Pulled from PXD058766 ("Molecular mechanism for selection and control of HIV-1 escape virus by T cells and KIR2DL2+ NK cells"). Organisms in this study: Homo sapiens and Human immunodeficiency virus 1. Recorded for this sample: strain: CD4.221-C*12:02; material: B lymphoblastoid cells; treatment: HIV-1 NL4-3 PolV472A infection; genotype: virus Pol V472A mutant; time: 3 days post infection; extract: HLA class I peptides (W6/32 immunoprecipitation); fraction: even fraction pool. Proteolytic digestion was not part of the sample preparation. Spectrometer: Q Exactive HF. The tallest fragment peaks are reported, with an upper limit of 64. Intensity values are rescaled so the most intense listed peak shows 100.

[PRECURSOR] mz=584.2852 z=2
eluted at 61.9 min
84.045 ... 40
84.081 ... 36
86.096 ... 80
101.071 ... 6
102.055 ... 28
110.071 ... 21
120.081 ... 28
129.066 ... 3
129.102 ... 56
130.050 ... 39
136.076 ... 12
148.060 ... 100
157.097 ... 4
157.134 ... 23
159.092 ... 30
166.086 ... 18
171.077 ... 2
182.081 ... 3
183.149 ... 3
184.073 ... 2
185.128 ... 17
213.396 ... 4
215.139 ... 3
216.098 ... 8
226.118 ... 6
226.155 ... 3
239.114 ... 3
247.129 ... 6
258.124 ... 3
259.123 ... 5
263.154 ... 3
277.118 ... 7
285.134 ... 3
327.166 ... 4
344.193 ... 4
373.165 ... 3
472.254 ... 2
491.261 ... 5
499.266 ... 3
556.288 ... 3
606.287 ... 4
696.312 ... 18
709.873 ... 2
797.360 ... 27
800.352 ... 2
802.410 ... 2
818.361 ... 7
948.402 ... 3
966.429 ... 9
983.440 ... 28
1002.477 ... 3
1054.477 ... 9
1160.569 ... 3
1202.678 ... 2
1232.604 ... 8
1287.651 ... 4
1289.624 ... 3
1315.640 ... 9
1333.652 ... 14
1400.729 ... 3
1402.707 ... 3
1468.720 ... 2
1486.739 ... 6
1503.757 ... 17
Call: IAWTGRGMEF
Est. probability: 0.99
Modifications: none | Molecular formula: C53H78N14O14S | Explained intensity: 44% | Bond coverage: 5 of 9 | Observed mass: 1166.556 Da | Order not shown by the fragments: G5-E9
Ions assigned: Imm-E-H2O = 84.045; Imm-L/I = 86.096; Imm-E = 102.055; Imm-F = 120.081; a2 = 157.134; Imm-W = 159.092; y1 = 166.086; b2 = 185.128; y2-H2O = 277.118; b4 = 472.254; y6 = 696.312; y7 = 797.360; y8 = 983.440; b9 = 1002.477; y9 = 1054.477
Likely also present: TNKFDTQLFHTIGVE [z=3] - y1 = 148.060; b2 = 216.098; y2 = 247.129; b3 = 344.193; b4 = 491.261; b5 = 606.287; y7 = 802.410; b10 = 1232.604; b11 = 1333.652; b13 = 1503.757